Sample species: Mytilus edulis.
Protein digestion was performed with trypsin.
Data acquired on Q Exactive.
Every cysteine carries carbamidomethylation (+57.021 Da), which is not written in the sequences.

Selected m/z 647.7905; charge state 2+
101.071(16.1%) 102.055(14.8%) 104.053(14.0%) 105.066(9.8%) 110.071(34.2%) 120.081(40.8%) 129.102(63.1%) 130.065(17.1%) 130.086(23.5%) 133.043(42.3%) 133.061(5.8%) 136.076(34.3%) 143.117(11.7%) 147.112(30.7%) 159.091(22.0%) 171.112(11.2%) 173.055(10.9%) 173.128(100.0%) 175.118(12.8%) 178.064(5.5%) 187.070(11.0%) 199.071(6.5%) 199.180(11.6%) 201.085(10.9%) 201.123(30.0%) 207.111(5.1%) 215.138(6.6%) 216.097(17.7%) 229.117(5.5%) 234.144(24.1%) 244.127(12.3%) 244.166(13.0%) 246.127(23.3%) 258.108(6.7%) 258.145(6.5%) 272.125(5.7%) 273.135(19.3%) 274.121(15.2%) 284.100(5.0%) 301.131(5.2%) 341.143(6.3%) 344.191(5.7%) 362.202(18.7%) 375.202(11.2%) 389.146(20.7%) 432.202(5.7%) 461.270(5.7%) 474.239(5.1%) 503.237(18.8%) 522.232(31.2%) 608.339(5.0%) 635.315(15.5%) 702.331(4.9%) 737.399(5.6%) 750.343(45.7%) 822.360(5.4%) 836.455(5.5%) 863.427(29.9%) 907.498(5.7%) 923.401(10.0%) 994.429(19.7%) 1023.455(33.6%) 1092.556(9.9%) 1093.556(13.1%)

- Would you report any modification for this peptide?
  The answer is no.

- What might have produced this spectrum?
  {"DGVCLDICQSK": "confident"}

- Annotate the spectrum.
  129.102 [y1-H2O], 750.343 [y6], 133.043 [C(cam) immonium], 1023.455 [y8], 522.232 [y4], 147.112 [y1], 863.427 [y7], 234.144 [y2], 130.086 [y1-NH3], 389.146 [internal CLD], 362.202 [y3], 101.071 [Q immonium], 635.315 [y5], 244.127 [a3], 173.055 [b2], 272.125 [b3], 344.191 [y3-H2O]

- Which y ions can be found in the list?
  y1, y2, y3, y4, y5, y6, y7 and y8.

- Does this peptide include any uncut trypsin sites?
  No missed sites.

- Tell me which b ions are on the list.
  b2 and b3.